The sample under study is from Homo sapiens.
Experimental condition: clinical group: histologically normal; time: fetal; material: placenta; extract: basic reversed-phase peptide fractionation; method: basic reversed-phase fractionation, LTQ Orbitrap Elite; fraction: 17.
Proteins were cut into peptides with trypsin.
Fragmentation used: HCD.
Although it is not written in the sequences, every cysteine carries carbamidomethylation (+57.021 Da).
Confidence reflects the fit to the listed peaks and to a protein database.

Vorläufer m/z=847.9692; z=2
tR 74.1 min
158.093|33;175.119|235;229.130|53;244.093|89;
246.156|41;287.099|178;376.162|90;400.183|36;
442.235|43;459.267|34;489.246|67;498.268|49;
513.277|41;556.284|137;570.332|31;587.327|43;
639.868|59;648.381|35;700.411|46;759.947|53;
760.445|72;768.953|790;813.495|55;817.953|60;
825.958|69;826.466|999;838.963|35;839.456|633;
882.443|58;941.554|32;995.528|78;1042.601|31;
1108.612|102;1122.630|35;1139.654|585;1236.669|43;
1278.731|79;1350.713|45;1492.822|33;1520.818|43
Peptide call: (+43.01)-DQLRPTQLLQNVAR
ID confidence: 0.99
Alternative assignments: none close
Modifications: carbamylation on the N-terminus | Mass error: +0.9 ppm | Matched intensity: 72% | Source protein: Myoferlin (MYOF, Q9NZM1) | Residues: 1669-1682 | Observed mass: 1693.924 Da | Residues the ladder does not order: none
Matched peaks: 158.093 y1-NH3 | 175.119 y1 | 229.130 y2-NH3 | 246.156 y2 | 287.099 b2 | 400.183 b3 | 459.267 y4 | 498.268 b8^2 | 556.284 b4 | 570.332 y10^2 | 587.327 y5 | 639.868 y11-NH3^2 | 648.381 y11^2 | 700.411 y6 | 759.947 y13-H2O^2 | 760.445 y13-NH3^2 | 768.953 y13^2 | 813.495 y7 | 838.963 precursor-H2O^2 | 839.456 precursor-NH3^2 | 882.443 b7 | 941.554 y8 | 995.528 b8 | 1042.601 y9 | 1108.612 b9 | 1122.630 y10-NH3 | 1139.654 y10 | 1236.669 b10 | 1278.731 y11-NH3 | 1350.713 b11 | 1492.822 a13 | 1520.818 b13